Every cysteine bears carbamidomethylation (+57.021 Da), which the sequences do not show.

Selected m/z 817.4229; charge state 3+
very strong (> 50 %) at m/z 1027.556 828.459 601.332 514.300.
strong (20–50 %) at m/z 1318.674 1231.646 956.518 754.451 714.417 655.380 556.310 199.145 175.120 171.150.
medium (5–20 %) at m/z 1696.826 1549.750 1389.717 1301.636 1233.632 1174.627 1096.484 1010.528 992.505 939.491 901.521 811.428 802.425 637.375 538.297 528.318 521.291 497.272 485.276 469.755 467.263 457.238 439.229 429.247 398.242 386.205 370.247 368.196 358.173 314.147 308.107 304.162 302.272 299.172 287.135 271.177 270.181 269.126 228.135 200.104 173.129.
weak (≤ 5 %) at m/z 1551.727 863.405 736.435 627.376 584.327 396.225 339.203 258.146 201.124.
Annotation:
* 175.120 = y1
* 304.162 = y2
* 514.300 = y4
* 601.332 = y5
* 714.417 = y6
* 828.459 = y7
* 956.518 = y8
* 1027.556 = y9
* 1174.627 = y10
* 1231.646 = y11
* 1318.674 = y12
* 1389.717 = y13
* 1549.750 = y14
* 1696.826 = y15
* 199.145 = b2
* 270.181 = b3
* 398.242 = b5
* 485.276 = b6
* 556.310 = b7
* 655.380 = b8
* 754.451 = b9
* 901.521 = b10
* 287.135 = y2-NH3
* 497.272 = y4-NH3
* 939.491 = y8-NH3
* 469.755 = y8-H2O^2
* 1010.528 = y9-NH3
* 467.263 = b6-H2O
* 538.297 = b7-H2O
* 637.375 = b8-H2O
* 736.435 = b9-H2O
* 171.150 = a2
* 370.247 = a5
* 528.318 = a7
* 811.428 = prec-H2O^3
* 173.129 = int LS-CO
* 200.104 = int AQ
* 201.124 = int LS
* 228.135 = int NL
* 258.146 = int SAV
* 299.172 = int VAGA
* 308.107 = int FC
* 314.147 = int AQN
Best match: VVAGASAVVFCASGFAQNLSPIER (high)
Modifications: only the fixed ones; Molecular formula: C108H172N30O33S; Calculated mass: 2449.2424 Da; Share of listed intensity explained: 87%; Cleavages seen: 20 of 23; Measured neutral mass: 2449.247 Da

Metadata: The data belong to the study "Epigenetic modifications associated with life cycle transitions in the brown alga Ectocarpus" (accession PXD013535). The sample material stems from Ectocarpus siliculosus. Recorded for this sample: strain: Ec32; material: histones from isolated nuclei; extract: acid-extracted histones, SDS-PAGE gel band, protease digest. Protein digestion was performed with trypsin. For these measurements the instrument was Q Exactive HF-X and fragmentation was done by HCD.